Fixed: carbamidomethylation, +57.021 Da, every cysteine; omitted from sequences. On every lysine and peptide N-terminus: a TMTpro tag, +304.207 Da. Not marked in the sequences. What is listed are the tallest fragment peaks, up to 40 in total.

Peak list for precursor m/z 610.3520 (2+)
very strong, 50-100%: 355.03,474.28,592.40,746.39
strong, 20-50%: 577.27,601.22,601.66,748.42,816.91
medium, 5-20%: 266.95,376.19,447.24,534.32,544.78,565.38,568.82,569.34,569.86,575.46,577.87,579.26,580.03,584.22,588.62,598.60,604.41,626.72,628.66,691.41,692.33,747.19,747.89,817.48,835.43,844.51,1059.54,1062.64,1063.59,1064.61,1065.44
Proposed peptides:
#1 AASPDTVVR 90%
Calculated mass: 1218.6893 Da
Cleavages seen: 4 of 8
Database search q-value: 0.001
Protein match: Uncharacterized protein (KY5_2359c, A0A291Q7B8)
Residues the ladder does not order: P4-D5, T6-R9
Interpreted peaks: 376.19 (b1), 447.24 (b2), 474.28 (y4), 534.32 (b3), 601.22 (precursor-H2O²⁺), 746.39 (b5), 747.19 (b5 M+1), 844.51 (y8)

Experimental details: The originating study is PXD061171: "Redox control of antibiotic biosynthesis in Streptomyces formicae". The sample was prepared from Streptomyces formicae. Experimental condition: material: whole-cell biomass; medium: SFM agar; time: 5 days growth. Peptides were produced with trypsin as the protease. Instrument and fragmentation method: Orbitrap Eclipse, CID. Expect fragment mass errors of up to 0.5 m/z.